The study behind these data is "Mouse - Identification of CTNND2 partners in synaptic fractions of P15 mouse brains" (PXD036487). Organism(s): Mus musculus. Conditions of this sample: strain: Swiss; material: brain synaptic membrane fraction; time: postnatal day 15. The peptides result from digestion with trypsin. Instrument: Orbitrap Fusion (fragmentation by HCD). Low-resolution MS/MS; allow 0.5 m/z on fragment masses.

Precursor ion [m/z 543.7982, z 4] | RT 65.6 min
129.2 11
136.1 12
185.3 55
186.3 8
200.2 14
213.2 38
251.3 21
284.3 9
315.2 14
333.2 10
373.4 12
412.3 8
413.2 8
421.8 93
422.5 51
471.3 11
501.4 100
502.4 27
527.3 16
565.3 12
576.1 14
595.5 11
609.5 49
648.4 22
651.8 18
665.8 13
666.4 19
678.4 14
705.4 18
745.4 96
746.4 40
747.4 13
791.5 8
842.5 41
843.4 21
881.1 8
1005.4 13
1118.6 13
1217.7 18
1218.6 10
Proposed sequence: VLAQDVYAKDNLPPFPASVK
Reliability: 0.99
Alternative assignments: nothing close
Elemental formula: C101H158N24O29; Calculated monoisotopic mass: 2171.1627 Da; Precursor error: +0.5 ppm; Matched intensity: 75%; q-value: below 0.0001; Protein: Gephyrin (Gphn, Q8BUV3); Taxon: Mus musculus; Neutral mass: 2171.164 Da; Order not shown by the fragments: V1-L2, V6-N11, P16-A17, S18-K20
Assignments: 333.2 y3 +SVK; 501.4 y5 +PA; 251.3 y5(2+); 648.4 y6 +F; 745.4 y7 +P; 373.4 y7(2+); 842.5 y8 +P; 421.8 y8(2+); 881.1 y16(2+); 213.2 b2 +VL; 284.3 b3 +A; 412.3 b4 +Q; 527.3 b5 +D; 1217.7 b11; 609.5 b11(2+); 665.8 b12(2+) +L; 129.2 y1-H2O; 315.2 y3-H2O; 705.4 b13-H2O(2+); 185.3 a2; 136.1 imm(Y); 502.4 y5 iso1; 746.4 y7 iso1; 1218.6 b11 iso1